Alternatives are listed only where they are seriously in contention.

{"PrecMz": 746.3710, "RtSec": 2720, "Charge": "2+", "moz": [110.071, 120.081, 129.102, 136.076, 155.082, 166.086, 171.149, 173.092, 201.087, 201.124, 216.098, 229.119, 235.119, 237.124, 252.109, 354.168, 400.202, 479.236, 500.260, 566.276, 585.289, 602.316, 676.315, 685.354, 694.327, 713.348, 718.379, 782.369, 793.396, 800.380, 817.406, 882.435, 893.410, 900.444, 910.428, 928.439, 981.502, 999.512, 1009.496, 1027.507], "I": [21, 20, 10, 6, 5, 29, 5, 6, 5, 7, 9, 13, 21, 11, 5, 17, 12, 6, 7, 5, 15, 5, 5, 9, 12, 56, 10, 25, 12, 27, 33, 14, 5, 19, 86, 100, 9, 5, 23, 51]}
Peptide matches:
- HPHNVQSQVVEAF: firm, 99%
Chemical formula: C66H98N20O20 | Monoisotopic mass: 1490.7266 Da | Intensity explained: 79% | Bonds covered: 8 of 12 | Source protein: Death domain-containing protein CRADD (CRADD, P78560) | Taxon: Homo sapiens | Measured neutral mass: 1490.727 Da
Assigned peaks: imm. H 110.071, imm. F 120.081, y1 166.086, int EA-CO 173.092, int EA 201.087, int VE-CO 201.124, int QS 216.098, int VE 229.119, b2 235.119, y2 237.124, int HN 252.109, b3-H2O 354.168, int HNVQ 479.236, b5 585.289, a6 685.354, b6 713.348, b7-H2O 782.369, b7 800.380, a8 900.444, b8-H2O 910.428, b8 928.439, a9 999.512, b9-H2O 1009.496, b9 1027.507

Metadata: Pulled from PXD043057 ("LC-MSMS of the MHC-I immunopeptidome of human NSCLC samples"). The sample was obtained from Homo sapiens. Proteogenomic study of the MHC class I immunopeptidome of primary non-small cell lung cancer tumors, using sample-specific RNA-seq databases to identify MHC I-associated peptides and classify them as mutated or unmutated tumor antigens. All runs are tumor samples from individual patients, some injected twice, with no treatment or control groups. The sample: material: lung tumor tissue; clinical group: non-small cell lung carcinoma; extract: MHC class I immunoprecipitation (W6/32), eluted peptides. These peptides were analyzed without prior protease digestion. Mass spectrometer used: orbitrap.